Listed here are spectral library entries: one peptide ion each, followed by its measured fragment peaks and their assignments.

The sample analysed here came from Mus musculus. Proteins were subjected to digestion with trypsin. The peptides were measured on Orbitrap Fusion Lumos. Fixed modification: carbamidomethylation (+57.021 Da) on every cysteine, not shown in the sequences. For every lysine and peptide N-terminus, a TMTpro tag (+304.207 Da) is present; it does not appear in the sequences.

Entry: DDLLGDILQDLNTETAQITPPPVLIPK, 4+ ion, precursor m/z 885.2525
m/z 120.080 abundance 5; m/z 169.133 abundance 6 assignment PV-CO internal; m/z 175.119 abundance 5; m/z 195.112 abundance 4 assignment PP internal; m/z 197.128 abundance 12 assignment PV internal;
m/z 215.139 abundance 3 assignment IT internal; m/z 216.098 abundance 4 assignment NT internal; m/z 230.170 abundance 9; m/z 244.092 abundance 4 assignment QD internal; m/z 274.690 abundance 10 assignment y2^2;
m/z 286.139 abundance 3 assignment LGD internal; m/z 294.181 abundance 8 assignment PPV internal; m/z 305.214 abundance 7 assignment tag ion; m/z 310.212 abundance 6 assignment PVL internal; m/z 326.171 abundance 4;
m/z 348.256 abundance 12; m/z 357.176 abundance 6 assignment LQD internal; m/z 363.239 abundance 5; m/z 379.269 abundance 5; m/z 381.221 abundance 6;
m/z 388.287 abundance 4; m/z 391.233 abundance 10 assignment PPPV internal; m/z 407.265 abundance 13 assignment PPVL internal; m/z 420.241 abundance 6 assignment b1; m/z 445.268 abundance 4;
m/z 450.317 abundance 4; m/z 451.319 abundance 30 assignment y1; m/z 456.208 abundance 5; m/z 476.323 abundance 4; m/z 487.319 abundance 9;
m/z 504.317 abundance 15 assignment PPPVL internal; m/z 520.349 abundance 9 assignment PPVLI internal; m/z 523.787 abundance 7; m/z 535.267 abundance 13 assignment b2; m/z 547.370 abundance 5;
m/z 548.372 abundance 100 assignment y2; m/z 564.403 abundance 4; m/z 569.290 abundance 5; m/z 589.407 abundance 5; m/z 617.402 abundance 11 assignment PPPVLI internal;
m/z 646.408 abundance 3; m/z 648.352 abundance 23 assignment b3; m/z 661.455 abundance 7 assignment y3; m/z 758.487 abundance 4; m/z 759.491 abundance 8;
m/z 761.435 abundance 15 assignment b4; m/z 774.540 abundance 4 assignment y4; m/z 818.458 abundance 5 assignment b5; m/z 875.456 abundance 4; m/z 889.531 abundance 4;
m/z 890.534 abundance 4; m/z 933.483 abundance 65 assignment b6; m/z 970.659 abundance 5 assignment y6; m/z 1046.566 abundance 34 assignment b7; m/z 1058.615 abundance 6;
m/z 1067.714 abundance 23 assignment y7; m/z 1129.654 abundance 6; m/z 1159.650 abundance 21 assignment b8; m/z 1164.766 abundance 29 assignment y8; m/z 1200.691 abundance 12;
m/z 1287.708 abundance 8 assignment b9; m/z 1314.777 abundance 4; m/z 1402.731 abundance 11 assignment b10; m/z 1515.818 abundance 7 assignment b11
Reliability: very high, 99%

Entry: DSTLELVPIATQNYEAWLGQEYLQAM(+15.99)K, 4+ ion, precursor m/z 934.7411
m/z 110.071 abundance 3; m/z 120.080 abundance 3; m/z 136.075 abundance 6 assignment Y immonium; m/z 159.091 abundance 8 assignment W immonium; m/z 181.588 abundance 5;
m/z 183.148 abundance 9 assignment PI-CO internal; m/z 186.087 abundance 3 assignment GQ internal; m/z 211.143 abundance 8 assignment PI internal; m/z 212.102 abundance 2 assignment TQ-H2O internal; m/z 230.113 abundance 2 assignment TQ internal;
m/z 230.169 abundance 7; m/z 243.133 abundance 5 assignment LE internal; m/z 258.123 abundance 2 assignment AW internal; m/z 265.117 abundance 3; m/z 278.113 abundance 2 assignment NY internal;
m/z 282.180 abundance 9 assignment PIA internal; m/z 305.213 abundance 6 assignment tag ion; m/z 315.129 abundance 5 assignment GQE internal; m/z 352.199 abundance 4; m/z 361.205 abundance 2;
m/z 364.150 abundance 2 assignment YEA internal; m/z 365.217 abundance 4; m/z 388.286 abundance 3; m/z 390.223 abundance 2; m/z 407.156 abundance 3 assignment NYE internal;
m/z 420.241 abundance 5 assignment b1; m/z 451.319 abundance 26 assignment y1; m/z 478.192 abundance 3 assignment NYEA internal; m/z 482.269 abundance 2; m/z 507.272 abundance 3 assignment b2;
m/z 511.287 abundance 3 assignment PIATQ internal; m/z 534.356 abundance 13 assignment y2-CH4SO; m/z 548.372 abundance 3; m/z 563.286 abundance 3; m/z 590.310 abundance 9 assignment b3-H2O;
m/z 598.354 abundance 10 assignment y2; m/z 605.393 abundance 16 assignment y3-CH4SO; m/z 608.320 abundance 19 assignment b3; m/z 625.329 abundance 3 assignment PIATQN internal; m/z 669.391 abundance 17 assignment y3;
m/z 690.272 abundance 2; m/z 693.409 abundance 3 assignment a4; m/z 716.425 abundance 6; m/z 721.404 abundance 24 assignment b4; m/z 733.452 abundance 6 assignment y4-CH4SO;
m/z 780.422 abundance 3 assignment y4-NH3; m/z 797.450 abundance 9 assignment y4; m/z 822.450 abundance 5 assignment a5; m/z 846.535 abundance 5 assignment y5-CH4SO; m/z 849.445 abundance 4;
m/z 850.446 abundance 100 assignment b5; m/z 877.460 abundance 4; m/z 910.533 abundance 7 assignment y5; m/z 917.434 abundance 2; m/z 963.530 abundance 53 assignment b6;
m/z 970.458 abundance 4; m/z 988.472 abundance 5; m/z 1009.597 abundance 2 assignment y6-CH4SO; m/z 1034.604 abundance 5 assignment a7; m/z 1062.599 abundance 33 assignment b7;
m/z 1174.555 abundance 2; m/z 1323.719 abundance 8 assignment y9-CH4SO; m/z 1387.718 abundance 4 assignment y9; m/z 1436.806 abundance 2 assignment y10-CH4SO
Reliability: very high, 99%

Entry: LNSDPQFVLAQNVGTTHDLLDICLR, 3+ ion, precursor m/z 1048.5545
m/z 110.071 abundance 5 assignment H immonium; m/z 115.086 abundance 7; m/z 120.081 abundance 16 assignment F immonium; m/z 158.092 abundance 2 assignment y1-NH3; m/z 175.119 abundance 8 assignment y1;
m/z 198.124 abundance 1 assignment PQ-CO internal; m/z 200.103 abundance 2 assignment AQ internal; m/z 219.149 abundance 2 assignment FV-CO internal; m/z 226.118 abundance 23 assignment PQ internal; m/z 229.118 abundance 2 assignment DL internal;
m/z 230.170 abundance 4; m/z 239.114 abundance 2 assignment TH internal; m/z 243.109 abundance 2 assignment QN internal; m/z 246.127 abundance 2 assignment IC-CO internal; m/z 247.144 abundance 2 assignment FV internal;
m/z 253.093 abundance 4 assignment HD internal; m/z 271.176 abundance 2 assignment y2-NH3; m/z 274.122 abundance 4 assignment IC internal; m/z 288.203 abundance 3 assignment y2; m/z 305.214 abundance 5 assignment tag ion;
m/z 342.202 abundance 2 assignment DLL internal; m/z 373.187 abundance 7 assignment PQF internal; m/z 390.303 abundance 4 assignment a1; m/z 416.230 abundance 4; m/z 418.298 abundance 11 assignment b1;
m/z 431.207 abundance 4 assignment y3-NH3; m/z 444.261 abundance 2; m/z 448.233 abundance 5 assignment y3; m/z 451.319 abundance 1; m/z 472.254 abundance 2 assignment PQFV internal;
m/z 512.210 abundance 3; m/z 532.341 abundance 8 assignment b2; m/z 561.317 abundance 33 assignment y4; m/z 594.287 abundance 2; m/z 619.373 abundance 6 assignment b3;
m/z 625.293 abundance 3; m/z 676.344 abundance 7 assignment y5; m/z 716.388 abundance 2 assignment b4-H2O; m/z 717.375 abundance 3 assignment b4-NH3; m/z 733.396 abundance 2;
m/z 734.399 abundance 100 assignment b4; m/z 789.427 abundance 6 assignment y6; m/z 831.452 abundance 5 assignment b5; m/z 848.479 abundance 4; m/z 853.403 abundance 2;
m/z 902.511 abundance 25 assignment y7; m/z 931.516 abundance 2 assignment a6; m/z 941.497 abundance 3 assignment b6-H2O; m/z 959.510 abundance 43 assignment b6; m/z 1017.537 abundance 13 assignment y8;
m/z 1078.582 abundance 5 assignment a7; m/z 1106.578 abundance 34 assignment b7; m/z 1154.596 abundance 11 assignment y9; m/z 1205.646 abundance 10 assignment b8; m/z 1255.640 abundance 6 assignment y10;
m/z 1318.734 abundance 2 assignment b9; m/z 1356.690 abundance 3 assignment y11; m/z 1413.710 abundance 20 assignment y12; m/z 1512.779 abundance 6 assignment y13; m/z 1626.822 abundance 7 assignment y14;
m/z 1737.857 abundance 5 assignment y15-NH3; m/z 1754.876 abundance 3 assignment y15; m/z 1825.913 abundance 5 assignment y16; m/z 1938.997 abundance 2 assignment y17
Reliability: very high, 99%

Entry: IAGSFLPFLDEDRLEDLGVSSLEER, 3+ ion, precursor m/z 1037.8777
m/z 110.071 abundance 11; m/z 120.081 abundance 16 assignment F immonium; m/z 158.092 abundance 7 assignment y1-NH3; m/z 175.119 abundance 41 assignment y1; m/z 212.103 abundance 6;
m/z 217.133 abundance 9 assignment PF-CO internal; m/z 230.170 abundance 12; m/z 245.128 abundance 10 assignment PF internal; m/z 259.092 abundance 7 assignment EE internal; m/z 274.118 abundance 5;
m/z 287.135 abundance 6 assignment y2-NH3; m/z 304.161 abundance 38 assignment y2; m/z 305.215 abundance 21 assignment tag ion; m/z 390.303 abundance 21 assignment a1; m/z 418.298 abundance 34 assignment b1;
m/z 432.143 abundance 7; m/z 451.320 abundance 7; m/z 473.239 abundance 10 assignment PFLD internal; m/z 489.335 abundance 9 assignment b2; m/z 514.261 abundance 7 assignment EDRL internal;
m/z 546.357 abundance 6 assignment b3; m/z 548.372 abundance 12; m/z 604.362 abundance 16; m/z 615.378 abundance 6 assignment b4-H2O; m/z 633.320 abundance 6 assignment y5;
m/z 633.389 abundance 17 assignment b4; m/z 720.352 abundance 11 assignment y6; m/z 741.421 abundance 11; m/z 752.461 abundance 8 assignment a5; m/z 758.331 abundance 9;
m/z 762.446 abundance 7 assignment b5-H2O; m/z 780.457 abundance 27 assignment b5; m/z 855.464 abundance 17; m/z 876.441 abundance 16 assignment y8; m/z 893.540 abundance 23 assignment b6;
m/z 920.470 abundance 6; m/z 971.514 abundance 8 assignment y9-H2O; m/z 989.525 abundance 96 assignment y9; m/z 1032.551 abundance 9; m/z 1083.575 abundance 20;
m/z 1087.531 abundance 5 assignment y10-NH3; m/z 1104.551 abundance 20 assignment y10; m/z 1182.643 abundance 6; m/z 1230.563 abundance 12; m/z 1233.594 abundance 10 assignment y11;
m/z 1346.677 abundance 13 assignment y12; m/z 1485.752 abundance 11 assignment y13-NH3; m/z 1502.779 abundance 35 assignment y13; m/z 1617.807 abundance 12 assignment y14; m/z 1705.801 abundance 5;
m/z 1728.829 abundance 12 assignment y15-H2O; m/z 1746.848 abundance 37 assignment y15; m/z 1965.966 abundance 16; m/z 2123.093 abundance 14 assignment b16; m/z 2219.081 abundance 14 assignment y19;
m/z 2293.207 abundance 6 assignment b18; m/z 2331.164 abundance 6; m/z 2478.229 abundance 6; m/z 2622.280 abundance 12; m/z 2693.322 abundance 28;
m/z 2807.413 abundance 5; m/z 2936.466 abundance 35; m/z 2954.485 abundance 100; m/z 3110.608 abundance 28
Reliability: very high, 99%

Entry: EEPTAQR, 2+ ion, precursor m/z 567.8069
m/z 110.071 abundance 3; m/z 112.087 abundance 3 assignment R-NH3 immonium; m/z 116.071 abundance 2; m/z 158.092 abundance 5 assignment y1-NH3; m/z 175.119 abundance 32 assignment y1;
m/z 181.097 abundance 2; m/z 199.108 abundance 2; m/z 200.103 abundance 3; m/z 226.119 abundance 2; m/z 230.170 abundance 8;
m/z 252.134 abundance 2; m/z 268.140 abundance 3; m/z 269.124 abundance 4; m/z 286.151 abundance 8 assignment y2-NH3; m/z 287.171 abundance 2;
m/z 303.178 abundance 4 assignment y2; m/z 305.214 abundance 6 assignment tag ion; m/z 310.138 abundance 3; m/z 340.161 abundance 4; m/z 357.190 abundance 5 assignment y3-NH3;
m/z 372.198 abundance 2; m/z 374.215 abundance 4 assignment y3; m/z 398.203 abundance 5 assignment PTAQ internal; m/z 406.262 abundance 2 assignment a1; m/z 434.257 abundance 11 assignment b1;
m/z 451.320 abundance 3; m/z 504.357 abundance 3; m/z 512.283 abundance 4; m/z 528.289 abundance 3; m/z 535.305 abundance 4 assignment a2;
m/z 548.373 abundance 2; m/z 554.304 abundance 2 assignment y5-H2O; m/z 555.289 abundance 13 assignment y5-NH3; m/z 558.830 abundance 2; m/z 563.300 abundance 27 assignment b2;
m/z 572.315 abundance 52 assignment y5; m/z 576.342 abundance 7; m/z 683.346 abundance 2 assignment y6-H2O; m/z 701.357 abundance 21 assignment y6; m/z 717.372 abundance 3;
m/z 733.404 abundance 2 assignment a4; m/z 743.388 abundance 5 assignment b4-H2O; m/z 761.399 abundance 10 assignment b4; m/z 804.442 abundance 2 assignment a5; m/z 830.398 abundance 2;
m/z 832.436 abundance 7 assignment b5; m/z 887.419 abundance 4; m/z 905.443 abundance 8; m/z 933.454 abundance 4; m/z 935.460 abundance 4;
m/z 957.446 abundance 5; m/z 959.455 abundance 6; m/z 960.457 abundance 7; m/z 961.461 abundance 8; m/z 962.463 abundance 17;
m/z 974.472 abundance 7; m/z 975.473 abundance 41; m/z 977.480 abundance 81; m/z 979.486 abundance 100; m/z 1006.478 abundance 13;
m/z 1009.484 abundance 2; m/z 1089.576 abundance 2; m/z 1117.630 abundance 29; m/z 1134.606 abundance 65 assignment precursor
Reliability: very high, 99%

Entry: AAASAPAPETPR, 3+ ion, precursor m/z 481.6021
m/z 110.071 abundance 17; m/z 115.087 abundance 4; m/z 120.081 abundance 5; m/z 136.076 abundance 8; m/z 141.066 abundance 3;
m/z 141.102 abundance 22 assignment AP-CO internal; m/z 158.092 abundance 6 assignment y1-NH3; m/z 164.071 abundance 4; m/z 169.097 abundance 13 assignment AP internal; m/z 175.119 abundance 19 assignment y1;
m/z 199.108 abundance 8 assignment TP internal; m/z 212.103 abundance 4; m/z 212.139 abundance 5; m/z 227.103 abundance 10 assignment PE internal; m/z 230.170 abundance 13;
m/z 255.145 abundance 21 assignment y2-NH3; m/z 272.172 abundance 13 assignment y2; m/z 284.186 abundance 4; m/z 294.177 abundance 7; m/z 305.215 abundance 19 assignment tag ion;
m/z 310.140 abundance 4 assignment PET-H2O internal; m/z 321.210 abundance 10; m/z 323.225 abundance 9; m/z 328.151 abundance 8 assignment PET internal; m/z 333.210 abundance 6;
m/z 348.257 abundance 6 assignment a1; m/z 356.193 abundance 6 assignment y3-NH3; m/z 373.220 abundance 19 assignment y3; m/z 376.252 abundance 32 assignment b1; m/z 388.288 abundance 8;
m/z 418.299 abundance 3; m/z 419.295 abundance 3 assignment a2; m/z 434.257 abundance 12; m/z 447.289 abundance 43 assignment b2; m/z 451.320 abundance 27;
m/z 468.277 abundance 3; m/z 484.252 abundance 4 assignment y4-H2O; m/z 490.331 abundance 5 assignment a3; m/z 502.263 abundance 18 assignment y4; m/z 508.342 abundance 6;
m/z 518.326 abundance 35 assignment b3; m/z 522.357 abundance 4; m/z 548.373 abundance 4; m/z 555.289 abundance 7; m/z 562.352 abundance 4;
m/z 571.316 abundance 8; m/z 577.363 abundance 8 assignment a4; m/z 581.305 abundance 3 assignment y5-H2O; m/z 582.289 abundance 5 assignment y5-NH3; m/z 587.348 abundance 48 assignment b4-H2O;
m/z 599.315 abundance 100 assignment y5; m/z 605.358 abundance 47 assignment b4; m/z 648.400 abundance 6 assignment a5; m/z 657.380 abundance 10; m/z 658.385 abundance 11 assignment b5-H2O;
m/z 670.352 abundance 20 assignment y6; m/z 676.395 abundance 22 assignment b5; m/z 704.410 abundance 3; m/z 723.379 abundance 7; m/z 767.405 abundance 50 assignment y7;
m/z 804.451 abundance 5; m/z 806.456 abundance 7; m/z 807.450 abundance 8; m/z 808.442 abundance 3
Reliability: very high, 99%